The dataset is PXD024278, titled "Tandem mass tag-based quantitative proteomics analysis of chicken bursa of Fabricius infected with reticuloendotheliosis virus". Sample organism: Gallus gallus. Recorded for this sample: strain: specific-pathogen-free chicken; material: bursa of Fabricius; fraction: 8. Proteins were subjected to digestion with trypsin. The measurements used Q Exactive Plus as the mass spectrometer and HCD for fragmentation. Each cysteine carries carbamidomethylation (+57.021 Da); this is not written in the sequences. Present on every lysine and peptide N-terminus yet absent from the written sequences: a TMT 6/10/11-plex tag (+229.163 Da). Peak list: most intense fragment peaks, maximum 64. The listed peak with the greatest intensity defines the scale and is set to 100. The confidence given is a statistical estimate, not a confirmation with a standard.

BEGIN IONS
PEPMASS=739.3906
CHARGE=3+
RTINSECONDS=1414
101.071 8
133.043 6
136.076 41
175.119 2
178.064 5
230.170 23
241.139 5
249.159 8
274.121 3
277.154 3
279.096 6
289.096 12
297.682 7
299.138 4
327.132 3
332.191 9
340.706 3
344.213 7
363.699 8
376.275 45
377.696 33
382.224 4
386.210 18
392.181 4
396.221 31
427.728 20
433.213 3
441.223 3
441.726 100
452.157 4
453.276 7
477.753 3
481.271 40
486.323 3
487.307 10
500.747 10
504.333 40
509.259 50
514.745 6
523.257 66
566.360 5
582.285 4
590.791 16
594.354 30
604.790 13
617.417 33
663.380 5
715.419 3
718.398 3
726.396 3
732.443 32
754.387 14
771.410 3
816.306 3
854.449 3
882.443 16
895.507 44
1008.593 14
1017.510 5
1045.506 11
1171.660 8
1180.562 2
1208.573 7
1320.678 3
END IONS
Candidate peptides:
  NHICQYYIYDLQK	99%
Monoisotopic mass: 2215.1502 Da; Error: -0.1 ppm; Explained intensity: 78%; Bonds covered: 12 of 12; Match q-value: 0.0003; From protein: Structural maintenance of chromosomes protein (SMC4, Q8AWB9); Position in protein: 291-303; Organism: Gallus gallus; Precursor neutral mass: 2215.150 Da
Fragment matches:
- immonium Q, 101.07
- immonium C(cam), 133.04
- immonium Y, 136.08
- tag ion, 230.17
- b2++, 241.14
- internal YI-CO, 249.16
- internal IC, 274.12
- internal YI, 277.15
- internal YD, 279.10
- internal CQ, 289.10
- b3++, 297.68
- internal YY-CO, 299.14
- internal YY, 327.13
- b1, 344.21
- y1, 376.28
- b4++, 377.70
- internal IYD, 392.18
- b5-NH3++, 433.21
- b5++, 441.73
- internal CQY, 452.16
- a2, 453.28
- b2, 481.27
- y2-H2O, 486.32
- y2-NH3, 487.31
- y2, 504.33
- b6-NH3++, 514.75
- b6++, 523.26
- a3, 566.36
- b3, 594.35
- b7++, 604.79
- y3, 617.42
- y4-NH3, 715.42
- y4, 732.44
- b4, 754.39
- a5, 854.45
- b5, 882.44
- y5, 895.51
- y6, 1008.59
- a6, 1017.51
- b6, 1045.51
- y7, 1171.66
- b7, 1208.57